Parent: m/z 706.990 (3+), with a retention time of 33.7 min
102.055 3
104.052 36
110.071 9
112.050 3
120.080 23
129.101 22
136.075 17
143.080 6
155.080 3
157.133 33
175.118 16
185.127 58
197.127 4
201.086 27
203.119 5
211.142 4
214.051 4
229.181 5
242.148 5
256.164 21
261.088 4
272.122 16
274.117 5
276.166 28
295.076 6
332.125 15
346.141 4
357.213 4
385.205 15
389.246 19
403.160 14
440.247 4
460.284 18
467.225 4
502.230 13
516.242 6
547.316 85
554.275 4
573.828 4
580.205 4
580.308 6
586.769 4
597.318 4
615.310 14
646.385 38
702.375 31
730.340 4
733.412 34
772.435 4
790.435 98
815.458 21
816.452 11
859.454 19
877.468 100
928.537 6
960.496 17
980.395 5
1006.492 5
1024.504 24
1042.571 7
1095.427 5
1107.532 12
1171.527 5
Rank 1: IAAEMVDSMM(+15.99)M(+15.99)SGSVSAITR [leaning, 80%]; or IAAEMVDSM(+15.99)MM(+15.99)SGSVSAITR [doubtful, 20%]
The site of the modification is ambiguous.
Protein's organism: Vibrio cholerae | Neutral mass: 2117.948 Da
Annotated peaks, assuming the first:
imm E	102.055
imm M	104.052
internal AA	143.080
a_2	157.133
y_1	175.118
b_2	185.127
internal AE	201.086
b_3	256.164
internal EM	261.088
internal AAE	272.122
y_2	276.166
internal M(+15.99)M(+15.99)	295.076
internal AEM	332.125
internal MVD	346.141
a_4	357.213
b_4	385.205
y_3	389.246
internal AAEM	403.160
y_4	460.284
b_5	516.242
y_5	547.316
b_6	615.310
y_6	646.385
b_7	730.340
y_7	733.412
y_8-H2O	772.435
y_8	790.435
y_9-H2O	859.454
y_9	877.468
y_10-H2O	1006.492
y_10	1024.504
b_10	1095.427
y_11-CH4SO	1107.532
y_11	1171.527

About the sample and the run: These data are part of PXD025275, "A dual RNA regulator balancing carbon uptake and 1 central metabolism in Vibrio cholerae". Species of origin: Vibrio cholerae O1 biovar El Tor str. N16961. Conditions of this sample: material: cell lysate immunoprecipitate; genotype: wild type with empty vector control; treatment: anti-FLAG pull-down; medium: LB; time: mid-log phase. Enzyme used for proteolysis: trypsin. The spectra come from Q Exactive Plus, and fragmentation was by HCD.